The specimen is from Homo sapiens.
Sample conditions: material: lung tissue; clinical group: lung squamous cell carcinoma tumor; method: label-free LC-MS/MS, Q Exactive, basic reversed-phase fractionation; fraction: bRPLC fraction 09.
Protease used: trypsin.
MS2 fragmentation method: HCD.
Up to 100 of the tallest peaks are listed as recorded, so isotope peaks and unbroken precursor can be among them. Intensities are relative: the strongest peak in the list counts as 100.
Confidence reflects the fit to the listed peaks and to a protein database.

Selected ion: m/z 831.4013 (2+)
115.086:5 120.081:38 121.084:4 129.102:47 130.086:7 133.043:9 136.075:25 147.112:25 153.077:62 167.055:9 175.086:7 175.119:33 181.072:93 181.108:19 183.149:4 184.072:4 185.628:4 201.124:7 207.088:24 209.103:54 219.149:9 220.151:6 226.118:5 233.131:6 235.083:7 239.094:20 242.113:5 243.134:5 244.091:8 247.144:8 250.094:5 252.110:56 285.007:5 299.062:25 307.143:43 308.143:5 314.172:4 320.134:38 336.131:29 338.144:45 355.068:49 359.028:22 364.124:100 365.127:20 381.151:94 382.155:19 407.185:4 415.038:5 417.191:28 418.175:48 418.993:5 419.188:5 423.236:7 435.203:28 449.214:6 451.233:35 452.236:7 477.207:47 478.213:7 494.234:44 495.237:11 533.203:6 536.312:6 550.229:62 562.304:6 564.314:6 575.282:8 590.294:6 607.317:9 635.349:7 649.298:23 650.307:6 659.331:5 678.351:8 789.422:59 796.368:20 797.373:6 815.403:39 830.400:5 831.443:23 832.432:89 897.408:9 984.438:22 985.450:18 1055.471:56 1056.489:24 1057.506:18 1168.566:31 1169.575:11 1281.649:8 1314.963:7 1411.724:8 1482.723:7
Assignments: 381.15 b3, 181.07 b1, 153.08 a1, 550.23 y4, 1055.47 y9, 252.11 b2, 418.18 y3-NH3, 129.10 y1-H2O, 494.23 b4, 307.14 y2, 120.08 immonium F, 1168.57 y10, 417.19 y3-H2O, 435.20 y3, 147.11 y1, 649.30 y5, 984.44 y8, 796.37 y6, 382.16 b3 iso1, 985.45 y8 iso1, 1169.58 y10 iso1, 495.24 b4 iso1, 219.15 int. FV-CO, 133.04 immonium C(cam), 897.41 y7, 607.32 b5, 247.14 int. FV, 1281.65 y11, 244.09 int. DQ, 678.35 b6, 130.09 y1-NH3, 533.20 y4-NH3, 797.37 y6 iso1, 650.31 y5 iso1, 449.21 y7++, 243.13 int. EL, 314.17 int. AEL, 121.08 immonium F iso1
First choice: [+43.0058]-HAELIASTFVDQC[+57.0215]K
Estimated probability: 99%
PTMs: carbamylation on the N-terminus and carbamidomethylation on C13
Chemical formula: C71H112N20O24S
Bonds covered: 13 of 13
From protein: Ataxin-10 (ATXN10, Q9UBB4)
Species: Homo sapiens
Observed mass: 1660.788 Da
Residues whose order the peaks leave open: none